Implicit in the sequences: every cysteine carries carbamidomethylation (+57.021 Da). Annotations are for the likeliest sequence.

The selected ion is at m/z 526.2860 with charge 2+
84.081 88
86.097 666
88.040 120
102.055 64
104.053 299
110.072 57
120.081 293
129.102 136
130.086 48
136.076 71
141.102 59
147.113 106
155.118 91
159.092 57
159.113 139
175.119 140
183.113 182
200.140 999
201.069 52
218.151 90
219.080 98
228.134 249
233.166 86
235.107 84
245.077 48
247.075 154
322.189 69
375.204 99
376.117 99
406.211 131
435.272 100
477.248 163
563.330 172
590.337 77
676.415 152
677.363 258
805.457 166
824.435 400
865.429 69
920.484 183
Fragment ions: 84.081 -> Imm-K-NH3, 86.097 -> Imm-L/I, 104.053 -> Imm-M, 120.081 -> Imm-F, 129.102 -> y1-H2O, 130.086 -> y1-NH3, 147.113 -> y1, 200.140 -> a2, 218.151 -> y2, 228.134 -> b2, 235.107 -> internal-FS, 375.204 -> b3, 406.211 -> y4, 477.248 -> y5, 590.337 -> y6, 677.363 -> y7, 824.435 -> y8, 920.484 -> y9-NH3
Putative peptide: NLFSIAGMAK (99%)
PTMs: none; Chemical formula: C47H78N12O13S; Theoretical neutral mass: 1050.5532 Da; Intensity explained: 66%; Bond coverage: 7 of 9; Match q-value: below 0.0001; Measured neutral mass: 1050.557 Da
Looks chimeric with: MDELQLFR, charge 2, m/z 526.27; its peaks: 175.119 -> y1, 247.075 -> b2, 322.189 -> y2, 376.117 -> b3, 435.272 -> y3, 563.330 -> y4, 676.415 -> y5, 805.457 -> y6

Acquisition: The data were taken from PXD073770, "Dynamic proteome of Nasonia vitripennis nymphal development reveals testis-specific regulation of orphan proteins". Organism: Nasonia vitripennis. The protease here was trypsin. MS instrument: Q Exactive HF.